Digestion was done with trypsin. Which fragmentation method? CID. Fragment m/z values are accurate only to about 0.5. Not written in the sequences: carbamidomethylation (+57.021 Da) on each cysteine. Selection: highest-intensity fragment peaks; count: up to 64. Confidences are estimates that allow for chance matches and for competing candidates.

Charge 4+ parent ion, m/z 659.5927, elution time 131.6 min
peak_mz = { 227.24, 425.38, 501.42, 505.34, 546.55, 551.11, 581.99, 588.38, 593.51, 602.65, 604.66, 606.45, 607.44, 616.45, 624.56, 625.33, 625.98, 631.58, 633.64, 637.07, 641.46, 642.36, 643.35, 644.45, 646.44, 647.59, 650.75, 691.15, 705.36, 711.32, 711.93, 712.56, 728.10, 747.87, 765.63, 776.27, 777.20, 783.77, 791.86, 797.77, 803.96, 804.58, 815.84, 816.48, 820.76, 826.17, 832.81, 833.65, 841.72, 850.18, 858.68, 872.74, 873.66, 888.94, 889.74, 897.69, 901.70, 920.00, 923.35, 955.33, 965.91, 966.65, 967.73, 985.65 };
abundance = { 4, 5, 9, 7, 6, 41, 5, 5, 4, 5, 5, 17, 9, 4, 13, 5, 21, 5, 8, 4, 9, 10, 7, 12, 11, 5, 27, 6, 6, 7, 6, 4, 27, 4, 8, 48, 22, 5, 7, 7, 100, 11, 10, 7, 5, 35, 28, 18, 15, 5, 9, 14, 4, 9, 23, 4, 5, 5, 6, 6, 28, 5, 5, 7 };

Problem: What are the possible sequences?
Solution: LLDIVDKSTPMMEAFKEADNVLR
ID confidence: very strong, 99%

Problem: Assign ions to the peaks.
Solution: {"y4": 501.42, "y5": 616.45, "y7": 816.48, "y11^2": 646.44, "y12^2": 711.93, "y14^2": 826.17, "y14^3": 551.11, "y16^2": 920.00, "y20^3": 765.63, "y21^3": 803.96, "y22^3": 841.72, "b2": 227.24, "b9": 985.65, "b17-18^2": 965.91, "a6": 641.46}

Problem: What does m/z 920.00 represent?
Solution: The signal at m/z 920.00 is annotated y16^2: the last 16 residues (STPMMEAFKEADNVLR), charge 2+.